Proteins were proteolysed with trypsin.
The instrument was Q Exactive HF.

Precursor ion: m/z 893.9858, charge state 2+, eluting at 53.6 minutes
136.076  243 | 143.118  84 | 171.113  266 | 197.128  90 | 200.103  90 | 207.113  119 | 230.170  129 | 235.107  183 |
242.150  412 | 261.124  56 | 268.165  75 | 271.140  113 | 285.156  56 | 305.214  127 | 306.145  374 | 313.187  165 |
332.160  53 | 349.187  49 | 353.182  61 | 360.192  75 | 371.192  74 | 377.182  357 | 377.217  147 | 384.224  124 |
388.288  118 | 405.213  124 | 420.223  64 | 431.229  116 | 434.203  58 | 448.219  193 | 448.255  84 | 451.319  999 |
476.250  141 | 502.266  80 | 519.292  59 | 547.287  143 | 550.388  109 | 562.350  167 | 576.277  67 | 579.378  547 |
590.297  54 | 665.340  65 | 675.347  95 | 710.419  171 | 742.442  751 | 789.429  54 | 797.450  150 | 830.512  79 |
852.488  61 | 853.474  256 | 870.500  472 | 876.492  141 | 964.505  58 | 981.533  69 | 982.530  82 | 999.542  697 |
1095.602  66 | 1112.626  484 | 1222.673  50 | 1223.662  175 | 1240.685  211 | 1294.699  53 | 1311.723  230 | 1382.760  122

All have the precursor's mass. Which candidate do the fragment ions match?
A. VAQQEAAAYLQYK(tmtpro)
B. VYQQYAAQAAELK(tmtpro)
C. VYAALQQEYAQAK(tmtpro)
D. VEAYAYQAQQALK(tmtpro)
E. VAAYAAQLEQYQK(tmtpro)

E fits best.

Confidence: 99%
Peak labels: 451.319 = y1; 579.378 = y2; 742.442 = y3; 870.500 = y4; 999.542 = y5; 1112.626 = y6; 1240.685 = y7; 1311.723 = y8; 1382.760 = y9; 171.113 = b2; 242.150 = b3; 405.213 = b4; 476.250 = b5; 547.287 = b6; 675.347 = b7; 562.350 = y2-NH3; 852.488 = y4-H2O; 853.474 = y4-NH3; 981.533 = y5-H2O; 1095.602 = y6-NH3; 1222.673 = y7-H2O; 1223.662 = y7-NH3; 1294.699 = y8-NH3; 143.118 = a2; 377.217 = a4; 448.255 = a5; 519.292 = a6; 200.103 = internal-AQ; 207.113 = internal-AY-CO; 235.107 = internal-AY; 271.140 = internal-AAQ; 306.145 = internal-AAY; 313.187 = internal-AQL; 353.182 = internal-QLE-H2O; 371.192 = internal-QLE; 377.182 = internal-AAYA; 384.224 = internal-AAQL; 434.203 = internal-YAAQ; 136.076 = imm Y; 305.214 = intact tag; 982.530 = y5-H2O isotope